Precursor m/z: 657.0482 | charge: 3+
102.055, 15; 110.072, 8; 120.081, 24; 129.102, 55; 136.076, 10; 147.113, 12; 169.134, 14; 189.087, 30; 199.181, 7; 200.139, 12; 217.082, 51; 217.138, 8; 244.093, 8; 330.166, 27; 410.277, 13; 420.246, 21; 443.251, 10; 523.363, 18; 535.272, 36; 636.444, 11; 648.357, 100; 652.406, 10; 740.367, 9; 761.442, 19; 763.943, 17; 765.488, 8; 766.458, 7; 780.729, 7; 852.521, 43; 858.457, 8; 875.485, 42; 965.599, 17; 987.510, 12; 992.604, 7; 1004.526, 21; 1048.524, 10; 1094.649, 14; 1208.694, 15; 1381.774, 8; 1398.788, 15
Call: SEIIKPLALENILDSSVK (0.99)
Chemical formula: C88H153N21O29 | Bonds covered: 12 of 17 | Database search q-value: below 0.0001 | Protein match: RNase L inhibitor (MMP0382, Q6M089) | Location: 434-451 | Protein's organism: Methanococcus maripaludis
Peak identities: 648.357 (y6), 129.102 (y1-H2O), 217.082 (b2), 852.521 (b8), 875.485 (y8), 535.272 (y5), 189.087 (a2), 330.166 (b3), 1004.526 (y9), 420.246 (y4), 761.442 (y7), 763.943 (y14(2+)), 965.599 (b9), 1398.788 (y13), 102.055 (E immonium), 1208.694 (b11), 1094.649 (b10), 410.277 (internal KPLA), 987.510 (y9-NH3), 147.113 (y1), 443.251 (b4), 244.093 (internal EN), 858.457 (y8-NH3)

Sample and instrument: The study covers Nitratidesulfovibrio vulgaris str. Hildenborough and Methanococcus maripaludis S2. Stationary-phase cells pelleted, washed, sonicated in Tris; 100 µg protein reduced, alkylated and trypsin-digested by protein aggregation capture; peptides analysed by EASY nanoLC1000 with Orbitrap Exploris 480 MS/MS, label-free. Experimental condition: treatment: monoculture; material: whole cells; medium: CCMA medium, anaerobic, 37 °C; time: stationary phase. Enzyme used for proteolysis: trypsin. Fragment spectra were generated by HCD and measured on Orbitrap Exploris 480.